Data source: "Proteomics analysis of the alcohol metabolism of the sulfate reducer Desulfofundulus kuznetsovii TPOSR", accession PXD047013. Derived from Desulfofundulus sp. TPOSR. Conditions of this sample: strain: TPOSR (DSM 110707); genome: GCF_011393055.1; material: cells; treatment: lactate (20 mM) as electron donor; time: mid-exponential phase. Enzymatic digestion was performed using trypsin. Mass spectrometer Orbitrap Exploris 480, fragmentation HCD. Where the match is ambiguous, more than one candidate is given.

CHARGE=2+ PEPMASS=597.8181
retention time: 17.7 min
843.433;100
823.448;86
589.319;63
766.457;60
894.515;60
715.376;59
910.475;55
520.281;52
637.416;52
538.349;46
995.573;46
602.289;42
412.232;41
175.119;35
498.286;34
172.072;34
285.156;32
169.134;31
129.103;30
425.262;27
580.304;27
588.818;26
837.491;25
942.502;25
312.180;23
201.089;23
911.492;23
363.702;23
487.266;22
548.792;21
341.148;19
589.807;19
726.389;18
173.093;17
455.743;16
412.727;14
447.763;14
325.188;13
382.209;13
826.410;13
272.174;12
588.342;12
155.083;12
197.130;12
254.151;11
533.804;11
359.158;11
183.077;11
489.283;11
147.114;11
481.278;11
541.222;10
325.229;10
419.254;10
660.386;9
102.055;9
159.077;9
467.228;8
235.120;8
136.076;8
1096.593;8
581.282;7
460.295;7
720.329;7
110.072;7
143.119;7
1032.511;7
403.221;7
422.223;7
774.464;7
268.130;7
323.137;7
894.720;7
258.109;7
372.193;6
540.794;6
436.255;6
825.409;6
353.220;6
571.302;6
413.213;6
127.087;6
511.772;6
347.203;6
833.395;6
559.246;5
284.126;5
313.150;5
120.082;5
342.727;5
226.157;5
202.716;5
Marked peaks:
175.119: y1 +R
347.203: y3 +TA
460.295: y4 +I
589.319: y5 +E
726.389: y6 +H
363.702: y6++
823.448: y7 +P
412.232: y7++
910.475: y8 +S
455.743: y8++
540.794: y10++ +GL
172.072: b2 +NG
285.156: b3 +L
372.193: b4 +S
403.221: y7-H2O++
268.130: b3-NH3
588.818: precursor-H2O++
102.055: imm E
110.072: imm H
Best candidate: NGLSPHEITAR
Confidence: 99%
Alternatives: none
Chemical formula: C50H83N17O17; Calculated mass: 1193.6153 Da; Mass error: +5.3 ppm; Measured neutral mass: 1193.622 Da